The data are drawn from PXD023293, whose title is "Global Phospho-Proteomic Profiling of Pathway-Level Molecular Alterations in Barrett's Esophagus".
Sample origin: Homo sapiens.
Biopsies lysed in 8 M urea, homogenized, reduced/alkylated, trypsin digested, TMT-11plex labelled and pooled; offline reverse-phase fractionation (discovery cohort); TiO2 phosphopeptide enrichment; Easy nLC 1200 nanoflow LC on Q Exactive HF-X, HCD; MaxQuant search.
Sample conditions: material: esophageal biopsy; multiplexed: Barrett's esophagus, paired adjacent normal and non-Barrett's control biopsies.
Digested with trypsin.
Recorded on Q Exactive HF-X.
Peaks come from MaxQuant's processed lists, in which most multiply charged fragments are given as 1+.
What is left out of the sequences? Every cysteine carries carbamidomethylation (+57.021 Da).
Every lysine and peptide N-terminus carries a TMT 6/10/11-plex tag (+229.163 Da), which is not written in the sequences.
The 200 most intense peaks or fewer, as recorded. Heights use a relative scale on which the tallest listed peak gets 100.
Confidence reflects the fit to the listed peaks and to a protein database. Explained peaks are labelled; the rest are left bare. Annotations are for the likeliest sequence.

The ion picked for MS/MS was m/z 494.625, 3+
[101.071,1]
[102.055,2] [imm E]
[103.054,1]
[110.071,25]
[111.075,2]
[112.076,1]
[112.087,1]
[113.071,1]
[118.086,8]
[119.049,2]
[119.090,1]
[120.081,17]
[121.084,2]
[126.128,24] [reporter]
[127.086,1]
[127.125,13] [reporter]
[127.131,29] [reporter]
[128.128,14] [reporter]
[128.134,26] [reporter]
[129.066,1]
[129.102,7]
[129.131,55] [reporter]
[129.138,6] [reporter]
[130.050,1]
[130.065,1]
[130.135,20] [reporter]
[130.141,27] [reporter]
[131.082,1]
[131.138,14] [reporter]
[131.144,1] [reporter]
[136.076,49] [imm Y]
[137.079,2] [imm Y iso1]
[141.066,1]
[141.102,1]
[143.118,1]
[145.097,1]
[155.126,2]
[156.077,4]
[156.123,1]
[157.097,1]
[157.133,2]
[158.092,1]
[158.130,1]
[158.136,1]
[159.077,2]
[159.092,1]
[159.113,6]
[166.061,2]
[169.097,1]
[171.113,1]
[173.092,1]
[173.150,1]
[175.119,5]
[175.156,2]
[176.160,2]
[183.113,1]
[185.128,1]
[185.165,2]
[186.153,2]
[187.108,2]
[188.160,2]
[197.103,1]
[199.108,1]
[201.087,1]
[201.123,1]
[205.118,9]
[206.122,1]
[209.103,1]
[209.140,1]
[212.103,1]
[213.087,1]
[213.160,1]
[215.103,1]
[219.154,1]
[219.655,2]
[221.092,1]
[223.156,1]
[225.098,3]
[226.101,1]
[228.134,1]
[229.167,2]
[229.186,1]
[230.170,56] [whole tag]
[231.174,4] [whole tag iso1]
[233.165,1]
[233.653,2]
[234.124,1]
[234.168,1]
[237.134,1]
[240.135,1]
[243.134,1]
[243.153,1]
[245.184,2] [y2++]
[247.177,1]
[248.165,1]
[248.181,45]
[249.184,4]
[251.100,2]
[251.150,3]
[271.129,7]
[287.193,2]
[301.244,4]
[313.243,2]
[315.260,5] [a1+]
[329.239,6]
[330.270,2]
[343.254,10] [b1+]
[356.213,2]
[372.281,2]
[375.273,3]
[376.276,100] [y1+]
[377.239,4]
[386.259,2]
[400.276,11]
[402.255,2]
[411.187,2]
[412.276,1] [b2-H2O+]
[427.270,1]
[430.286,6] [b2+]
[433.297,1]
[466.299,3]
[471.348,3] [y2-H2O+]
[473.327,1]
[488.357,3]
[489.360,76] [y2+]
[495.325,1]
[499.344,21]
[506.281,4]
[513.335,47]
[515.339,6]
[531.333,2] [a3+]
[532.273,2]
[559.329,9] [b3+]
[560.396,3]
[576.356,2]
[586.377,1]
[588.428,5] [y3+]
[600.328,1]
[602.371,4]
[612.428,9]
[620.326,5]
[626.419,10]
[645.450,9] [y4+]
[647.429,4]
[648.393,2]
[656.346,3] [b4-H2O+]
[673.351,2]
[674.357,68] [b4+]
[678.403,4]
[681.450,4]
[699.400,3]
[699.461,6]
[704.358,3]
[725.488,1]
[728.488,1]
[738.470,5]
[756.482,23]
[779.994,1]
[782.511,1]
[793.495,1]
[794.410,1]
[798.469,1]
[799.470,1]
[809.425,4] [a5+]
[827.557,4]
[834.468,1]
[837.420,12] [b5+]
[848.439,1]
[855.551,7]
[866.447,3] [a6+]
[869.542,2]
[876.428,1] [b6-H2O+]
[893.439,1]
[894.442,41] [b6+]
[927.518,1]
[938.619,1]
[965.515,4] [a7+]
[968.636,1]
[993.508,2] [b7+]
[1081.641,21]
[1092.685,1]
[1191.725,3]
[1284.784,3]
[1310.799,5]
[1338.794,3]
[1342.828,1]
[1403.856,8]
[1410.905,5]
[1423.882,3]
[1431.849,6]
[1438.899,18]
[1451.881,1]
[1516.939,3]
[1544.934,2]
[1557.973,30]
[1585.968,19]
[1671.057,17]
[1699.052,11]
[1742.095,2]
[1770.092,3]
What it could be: {"LSEDYGVLK": 0.99}
Formula: C62[13C]8H114N12[15N]2O20
Share of listed intensity explained: 53%
Protein match: Peroxiredoxin-2 (PRDX2, P32119)
Location: 111-119
Taxon: Homo sapiens
Neutral mass: 1480.853 Da